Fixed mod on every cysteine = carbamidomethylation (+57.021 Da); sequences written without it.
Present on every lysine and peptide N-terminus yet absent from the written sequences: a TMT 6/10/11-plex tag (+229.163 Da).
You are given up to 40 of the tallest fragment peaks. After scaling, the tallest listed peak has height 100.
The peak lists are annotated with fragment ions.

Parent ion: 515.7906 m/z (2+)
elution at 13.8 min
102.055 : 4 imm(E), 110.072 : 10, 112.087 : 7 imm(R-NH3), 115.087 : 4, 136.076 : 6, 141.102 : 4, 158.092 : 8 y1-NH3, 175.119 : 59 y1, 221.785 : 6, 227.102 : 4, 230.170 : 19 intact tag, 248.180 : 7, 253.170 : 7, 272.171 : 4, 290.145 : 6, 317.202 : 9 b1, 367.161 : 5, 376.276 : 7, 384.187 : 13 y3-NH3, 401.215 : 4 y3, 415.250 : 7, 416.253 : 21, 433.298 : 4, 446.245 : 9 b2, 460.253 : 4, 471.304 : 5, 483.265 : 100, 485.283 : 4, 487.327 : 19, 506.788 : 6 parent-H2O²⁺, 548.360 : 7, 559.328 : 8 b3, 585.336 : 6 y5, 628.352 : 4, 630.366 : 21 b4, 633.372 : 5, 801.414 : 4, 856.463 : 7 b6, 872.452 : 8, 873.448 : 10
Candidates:
* SELAPER | high
Modified residues: only the fixed ones
Molecular formula: C41[13C]4H76N11[15N]O15
Calculated mass: 1029.5658 Da
Precursor mass error: +0.9 ppm
Cleavages seen: 5 of 6
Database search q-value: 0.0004
Measured neutral mass: 1029.567 Da
Order not shown by the fragments: P5-E6

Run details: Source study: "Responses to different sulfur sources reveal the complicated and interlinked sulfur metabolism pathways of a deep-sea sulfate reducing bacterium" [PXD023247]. Taxon: Oceanidesulfovibrio marinus. Sample details: run type: fraction series; strain: CS1; material: cells. Proteolytic enzyme: trypsin. Data were collected with HCD fragmentation on Q Exactive Plus.